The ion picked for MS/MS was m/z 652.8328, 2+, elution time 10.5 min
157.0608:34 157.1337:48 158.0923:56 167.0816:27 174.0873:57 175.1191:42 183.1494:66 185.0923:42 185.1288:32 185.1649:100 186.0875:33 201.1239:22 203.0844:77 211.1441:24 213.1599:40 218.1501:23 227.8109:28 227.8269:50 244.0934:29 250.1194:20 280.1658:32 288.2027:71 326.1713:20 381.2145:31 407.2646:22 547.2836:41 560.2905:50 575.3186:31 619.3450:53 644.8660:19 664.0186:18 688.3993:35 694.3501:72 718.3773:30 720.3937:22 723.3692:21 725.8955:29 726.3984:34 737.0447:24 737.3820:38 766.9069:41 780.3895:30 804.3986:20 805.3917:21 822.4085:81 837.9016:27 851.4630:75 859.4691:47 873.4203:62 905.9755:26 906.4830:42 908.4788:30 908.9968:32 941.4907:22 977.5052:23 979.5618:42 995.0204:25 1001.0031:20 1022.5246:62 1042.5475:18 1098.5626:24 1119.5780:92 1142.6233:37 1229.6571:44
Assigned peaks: 175.12 is y1 +R | 288.20 is y2 +L | 547.28 is y5 +GSD | 694.35 is y6 +F | 822.41 is y7 +Q | 1022.52 is y9 +SI | 1119.58 is y10 +P | 560.29 is y10++ | 186.09 is b2 +NA | 804.40 is y7-H2O | 158.09 is a2
Proposed peptide: NAPSIQFGSDLR, probability 99%
Modifications: none
Molecular formula: C56H89N17O19
Intensity explained: 25%
Backbone bonds with an ion: 7 of 11
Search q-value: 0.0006

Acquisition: Digested with trypsin. Source instrument: Orbitrap Exploris 240.